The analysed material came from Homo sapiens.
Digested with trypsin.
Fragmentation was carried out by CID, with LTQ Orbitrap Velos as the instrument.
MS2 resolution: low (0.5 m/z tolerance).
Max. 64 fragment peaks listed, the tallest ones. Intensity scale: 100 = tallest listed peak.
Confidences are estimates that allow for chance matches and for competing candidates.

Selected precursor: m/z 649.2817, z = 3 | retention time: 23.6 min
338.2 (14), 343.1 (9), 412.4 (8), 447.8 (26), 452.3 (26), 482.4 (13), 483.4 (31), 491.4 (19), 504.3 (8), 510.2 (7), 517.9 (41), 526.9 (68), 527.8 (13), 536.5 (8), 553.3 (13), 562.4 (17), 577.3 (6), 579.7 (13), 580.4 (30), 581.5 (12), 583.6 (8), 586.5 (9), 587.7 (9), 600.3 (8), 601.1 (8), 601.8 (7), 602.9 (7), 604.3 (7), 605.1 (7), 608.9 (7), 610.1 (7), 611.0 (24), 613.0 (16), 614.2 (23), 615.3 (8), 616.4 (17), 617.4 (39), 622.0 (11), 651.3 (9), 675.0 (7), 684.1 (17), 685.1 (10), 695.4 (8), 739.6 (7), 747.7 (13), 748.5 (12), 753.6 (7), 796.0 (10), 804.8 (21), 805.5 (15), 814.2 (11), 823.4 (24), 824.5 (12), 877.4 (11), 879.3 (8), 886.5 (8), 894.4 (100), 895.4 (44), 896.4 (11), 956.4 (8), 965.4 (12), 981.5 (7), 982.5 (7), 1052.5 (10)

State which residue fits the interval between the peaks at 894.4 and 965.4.
The match is alanine (A): gap 71.0, residue mass 71.0.

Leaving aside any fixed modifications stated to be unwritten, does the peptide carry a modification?
Yes, modified as follows: phosphorylation on Y11.

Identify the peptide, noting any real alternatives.
1. YRPYDGAASAY[+79.9663]AQNYR (strong)

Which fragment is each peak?
894.4 = y6+, 526.9 = y8++ or b10++, 895.4 = y6+ M+1, 517.9 = b10-H2O++ or y8-H2O++, 617.4 = y11-H2O++, 483.4 = y7++, 580.4 = y4+ or b4+, 447.8 = b8++ or y6++, 452.3 = y3+, 823.4 = b7+, 491.4 = b9++, 684.1 = y12++ or b12++, 338.2 = y2+, 482.4 = b9-H2O++, 747.7 = b13++, 824.5 = b7+ M+1, 965.4 = y7+, 814.2 = y14++, 796.0 = b14-H2O++, 1052.5 = y8+ or b10+, 651.3 = y5+, 412.4 = b7++, 695.4 = b5+, 886.5 = b15++, 981.5 = b9+

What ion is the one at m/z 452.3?
You are looking at y3+ at m/z 452.3, which corresponds to the last 3 residues (NYR), charge 1+.

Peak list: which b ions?
b5, b7, b9, b13 and b15.